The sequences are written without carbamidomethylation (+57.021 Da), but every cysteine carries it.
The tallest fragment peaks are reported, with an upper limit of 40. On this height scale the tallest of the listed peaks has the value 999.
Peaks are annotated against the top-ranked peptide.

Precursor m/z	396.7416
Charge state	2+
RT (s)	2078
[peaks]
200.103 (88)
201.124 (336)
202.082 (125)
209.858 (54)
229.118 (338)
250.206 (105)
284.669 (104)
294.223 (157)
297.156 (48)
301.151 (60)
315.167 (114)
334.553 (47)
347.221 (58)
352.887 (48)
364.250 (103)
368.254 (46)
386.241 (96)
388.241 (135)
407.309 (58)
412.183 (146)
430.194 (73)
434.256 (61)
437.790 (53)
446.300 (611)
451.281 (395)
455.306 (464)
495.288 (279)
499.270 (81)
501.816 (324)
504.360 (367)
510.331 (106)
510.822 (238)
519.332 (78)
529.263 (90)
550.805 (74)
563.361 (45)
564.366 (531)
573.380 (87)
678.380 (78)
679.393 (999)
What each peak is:
* 250.206 = y2 +VK(+4.03)
* 364.250 = y3 +N
* 451.281 = y4 +S
* 564.366 = y5 +I
* 679.393 = y6 +D
* 229.118 = b2 +LD
* 347.221 = y3-NH3
* 434.256 = y4-NH3
* 201.124 = a2
* 202.082 = int(SN)
* 297.156 = int(ISN-H2O)
* 301.151 = int(SNV)
* 315.167 = int(ISN)
* 430.194 = int(DISN)
Best match: LDISNVK(+4.03) (85%); IDISNVK(+4.03) (15%)
Mods: a SILAC label on K7; Chemical formula: C34H57[2H]4N9O12; Theoretical neutral mass: 791.4691 Da; Intensity explained: 46%; Backbone bonds with an ion: 5 of 6; Observed mass: 791.469 Da; Order not shown by the fragments: V6-K7

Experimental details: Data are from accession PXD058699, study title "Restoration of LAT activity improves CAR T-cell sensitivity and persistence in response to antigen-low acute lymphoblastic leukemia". The specimen is from Homo sapiens. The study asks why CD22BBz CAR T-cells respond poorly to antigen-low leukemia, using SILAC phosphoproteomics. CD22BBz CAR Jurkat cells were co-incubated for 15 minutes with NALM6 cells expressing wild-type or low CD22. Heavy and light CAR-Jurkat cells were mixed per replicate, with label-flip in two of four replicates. Conditions of this sample: strain: Jurkat (CD22BBz CAR clone) co-incubated with NALM6; material: cells; time: 15 min co-incubation; extract: phosphopeptides (TiO2 and Fe-NTA enrichment); fraction: high pH fraction 5. Proteolysis: trypsin. These are HCD spectra acquired on Q Exactive HF-X.